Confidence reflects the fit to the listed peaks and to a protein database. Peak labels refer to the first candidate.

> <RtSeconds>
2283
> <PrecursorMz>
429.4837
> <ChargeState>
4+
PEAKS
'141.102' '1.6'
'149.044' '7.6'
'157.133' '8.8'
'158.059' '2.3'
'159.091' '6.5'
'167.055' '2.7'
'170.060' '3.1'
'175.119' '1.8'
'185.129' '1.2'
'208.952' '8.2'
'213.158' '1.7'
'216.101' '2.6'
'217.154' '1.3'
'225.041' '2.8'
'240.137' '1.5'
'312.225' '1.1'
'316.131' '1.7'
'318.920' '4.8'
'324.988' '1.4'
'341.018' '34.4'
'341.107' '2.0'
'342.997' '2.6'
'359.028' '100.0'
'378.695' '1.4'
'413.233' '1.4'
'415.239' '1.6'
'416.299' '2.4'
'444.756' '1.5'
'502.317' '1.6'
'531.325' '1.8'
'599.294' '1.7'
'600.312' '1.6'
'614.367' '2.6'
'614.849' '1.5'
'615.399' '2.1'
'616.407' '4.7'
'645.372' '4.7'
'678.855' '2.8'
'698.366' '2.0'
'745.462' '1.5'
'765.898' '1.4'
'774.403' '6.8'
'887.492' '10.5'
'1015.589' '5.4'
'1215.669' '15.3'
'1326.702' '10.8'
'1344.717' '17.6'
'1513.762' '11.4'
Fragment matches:
ion	m/z
y1	175.119
y3	416.299
y4	531.325
y5	645.372
y6	774.403
y7	887.492
y8	1015.589
y10	1215.669
y11	1344.717
y12²⁺	765.898
b2	185.129
y11-H2O	1326.702
y12-NH3	1513.762
a2	157.133
imm W	159.091
Proposed peptides: {"ALWEAEKLENDKLR": "99%"}
Modifications: none | Calculated mass: 1713.9050 Da | Precursor error: +0.4 ppm | Bond coverage: 10 of 13 | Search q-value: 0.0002 | Observed mass: 1713.906 Da | Order not shown by the fragments: A1-L2, A5-E6, K12-L13

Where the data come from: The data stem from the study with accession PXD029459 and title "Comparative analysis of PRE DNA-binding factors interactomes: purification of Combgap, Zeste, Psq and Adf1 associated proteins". The material is from Drosophila melanogaster. Affinity purification coupled to mass spectrometry was used to identify proteins associated with four Polycomb Response Element DNA-binding factors (Combgap, Psq, Zeste and Adf1) in Drosophila. Nuclear extracts from S2 cells were immunoprecipitated with polyclonal antibodies against each factor or with non-immune rabbit IgG as a control, each in triplicate. Sample conditions: strain: S2 cells; material: nuclear extract; extract: immunoprecipitation eluate. Digestion: trypsin. Spectra from Orbitrap Fusion Lumos.